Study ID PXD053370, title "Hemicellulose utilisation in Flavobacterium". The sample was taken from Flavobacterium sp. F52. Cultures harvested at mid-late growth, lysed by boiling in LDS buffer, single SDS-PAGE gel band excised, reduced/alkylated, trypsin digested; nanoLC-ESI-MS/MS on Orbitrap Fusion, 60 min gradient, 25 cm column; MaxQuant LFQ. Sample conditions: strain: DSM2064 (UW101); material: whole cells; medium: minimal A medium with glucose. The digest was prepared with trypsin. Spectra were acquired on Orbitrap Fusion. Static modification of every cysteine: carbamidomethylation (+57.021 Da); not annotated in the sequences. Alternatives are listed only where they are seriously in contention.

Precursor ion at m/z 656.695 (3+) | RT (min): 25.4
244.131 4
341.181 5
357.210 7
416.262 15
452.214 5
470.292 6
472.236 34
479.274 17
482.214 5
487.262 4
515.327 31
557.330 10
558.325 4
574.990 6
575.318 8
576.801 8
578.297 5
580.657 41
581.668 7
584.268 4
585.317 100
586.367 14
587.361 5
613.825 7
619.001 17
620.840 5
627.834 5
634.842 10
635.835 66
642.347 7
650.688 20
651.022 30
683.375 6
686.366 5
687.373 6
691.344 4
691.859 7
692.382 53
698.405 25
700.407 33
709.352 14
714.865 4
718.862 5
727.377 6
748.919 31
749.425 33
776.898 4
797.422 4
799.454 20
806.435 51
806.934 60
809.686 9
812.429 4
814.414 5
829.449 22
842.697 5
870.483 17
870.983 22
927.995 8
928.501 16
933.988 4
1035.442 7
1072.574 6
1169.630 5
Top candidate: LDKDIITPDKENAVALGR (confident)
PTMs: none
Molecular formula: C85H146N24O29
Monoisotopic mass: 1967.0688 Da
Bonds covered: 15 of 17
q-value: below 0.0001
Stretches of unproven order: L16-R18
Fragment annotation: int PDK = 341.18; b3 = 357.21; y4 = 416.26; int KDII = 470.29; b4 = 472.24; y9++ = 479.27; y5 = 515.33; a5 = 557.33; y11-NH3++ = 576.80; y16+++ = 580.66; int PDKEN = 584.27; b5 = 585.32; y6 = 586.37; y17+++ = 619.00; b11++ = 634.84; y12++ = 635.84; p-H2O+++ = 650.69; p-NH3+++ = 651.02; y7-NH3 = 683.38; b12++ = 691.86; y13++ = 692.38; b6 = 698.41; y7 = 700.41; b13-NH3++ = 718.86; b13++ = 727.38; y14++ = 748.92; y14++ 13C = 749.43; y15-H2O++ = 797.42; b7 = 799.45; y15++ = 806.44; y15++ 13C = 806.93; b15++ = 812.43; y8 = 829.45; y16++ = 870.48; y16++ 13C = 870.98; y17++ = 928.00; y17++ 13C = 928.50; y10 = 1072.57; y11 = 1169.63